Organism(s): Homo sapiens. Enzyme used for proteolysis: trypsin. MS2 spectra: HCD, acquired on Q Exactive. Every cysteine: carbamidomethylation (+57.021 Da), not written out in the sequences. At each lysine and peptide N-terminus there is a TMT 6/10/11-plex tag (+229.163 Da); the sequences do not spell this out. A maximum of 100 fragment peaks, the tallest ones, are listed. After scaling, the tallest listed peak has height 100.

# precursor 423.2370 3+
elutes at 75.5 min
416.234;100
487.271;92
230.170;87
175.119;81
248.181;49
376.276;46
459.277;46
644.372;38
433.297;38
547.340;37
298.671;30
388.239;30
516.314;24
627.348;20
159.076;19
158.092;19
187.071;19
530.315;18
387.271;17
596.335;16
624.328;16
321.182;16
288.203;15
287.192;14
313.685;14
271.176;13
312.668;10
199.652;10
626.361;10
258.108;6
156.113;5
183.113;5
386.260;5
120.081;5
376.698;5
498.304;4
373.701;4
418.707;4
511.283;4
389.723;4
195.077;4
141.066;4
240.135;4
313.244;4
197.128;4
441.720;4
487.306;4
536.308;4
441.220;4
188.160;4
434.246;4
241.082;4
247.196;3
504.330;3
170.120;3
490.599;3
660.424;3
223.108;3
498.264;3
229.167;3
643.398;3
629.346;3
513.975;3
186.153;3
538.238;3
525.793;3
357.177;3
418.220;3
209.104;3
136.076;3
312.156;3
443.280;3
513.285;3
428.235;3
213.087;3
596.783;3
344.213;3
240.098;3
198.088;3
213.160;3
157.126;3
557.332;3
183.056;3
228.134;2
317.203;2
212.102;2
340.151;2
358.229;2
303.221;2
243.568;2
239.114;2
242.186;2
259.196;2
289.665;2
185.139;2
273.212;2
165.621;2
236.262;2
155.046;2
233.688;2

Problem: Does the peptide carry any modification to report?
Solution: No, none.

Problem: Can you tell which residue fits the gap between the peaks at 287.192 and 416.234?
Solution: Subtraction gives 129.042, which matches the residue mass of glutamate (E) (129.043).

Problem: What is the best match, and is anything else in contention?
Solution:
1. GEAHQEVLR: 99%

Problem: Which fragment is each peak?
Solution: {"y1-NH3": 158.092, "y1": 175.119, "int(AH)": 209.104, "int(VL)": 213.160, "tag ion": 230.170, "int(QE-H2O)": 240.098, "int(QE)": 258.108, "a1": 259.196, "y2-NH3": 271.176, "b1": 287.192, "y2": 288.203, "b4++": 312.668, "y5-H2O++": 313.685, "int(QEV)": 357.177, "b5++": 376.698, "y3": 387.271, "a2": 388.239, "b2": 416.234, "y7-NH3++": 418.220, "b6++": 441.220, "b6++ 13C": 441.720, "a3": 459.277, "b3": 487.271, "y4-H2O": 498.304, "y4": 516.314, "a4": 596.335, "b4": 624.328, "y5-H2O": 626.361, "y5-NH3": 627.348, "y5": 644.372}

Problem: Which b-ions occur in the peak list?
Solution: b1, b2, b3, b4, b5 and b6.